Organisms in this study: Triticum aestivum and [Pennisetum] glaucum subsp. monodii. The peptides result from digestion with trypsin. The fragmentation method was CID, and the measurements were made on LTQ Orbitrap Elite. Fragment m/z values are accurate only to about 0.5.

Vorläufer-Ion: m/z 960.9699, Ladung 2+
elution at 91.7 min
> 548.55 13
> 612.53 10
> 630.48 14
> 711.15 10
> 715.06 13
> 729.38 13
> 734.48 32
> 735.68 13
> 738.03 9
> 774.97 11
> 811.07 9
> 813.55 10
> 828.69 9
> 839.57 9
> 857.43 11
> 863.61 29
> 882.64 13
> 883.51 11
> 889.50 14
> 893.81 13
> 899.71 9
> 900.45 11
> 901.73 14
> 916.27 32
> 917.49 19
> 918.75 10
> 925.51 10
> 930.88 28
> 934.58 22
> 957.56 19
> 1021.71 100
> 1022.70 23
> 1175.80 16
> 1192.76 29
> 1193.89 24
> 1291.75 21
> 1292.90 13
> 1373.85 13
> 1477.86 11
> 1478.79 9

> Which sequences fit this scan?
1. DAGEAGEVK[Carbamyl]SAEGEFLLR - good, 90%

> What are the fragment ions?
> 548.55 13 y4
> 612.53 10 b7-H2O
> 630.48 14 b7
> 711.15 10 y12^2
> 715.06 13 ?
> 729.38 13 b8
> 734.48 32 y6
> 735.68 13 ?
> 738.03 9 ?
> 774.97 11 y14^2
> 811.07 9 ?
> 813.55 10 ?
> 828.69 9 ?
> 839.57 9 y15^2
> 857.43 11 ?
> 863.61 29 y7
> 882.64 13 b9-H2O
> 883.51 11 ?
> 889.50 14 ?
> 893.81 13 ?
> 899.71 9 ?
> 900.45 11 b9
> 901.73 14 ?
> 916.27 32 ?
> 917.49 19 ?
> 918.75 10 ?
> 925.51 10 ?
> 930.88 28 ?
> 934.58 22 y8
> 957.56 19 ?
> 1021.71 100 y9
> 1022.70 23 y9+i
> 1175.80 16 y10-NH3
> 1192.76 29 y10
> 1193.89 24 y10+i
> 1291.75 21 y11
> 1292.90 13 y11+i
> 1373.85 13 b14
> 1477.86 11 y13
> 1478.79 9 y13+i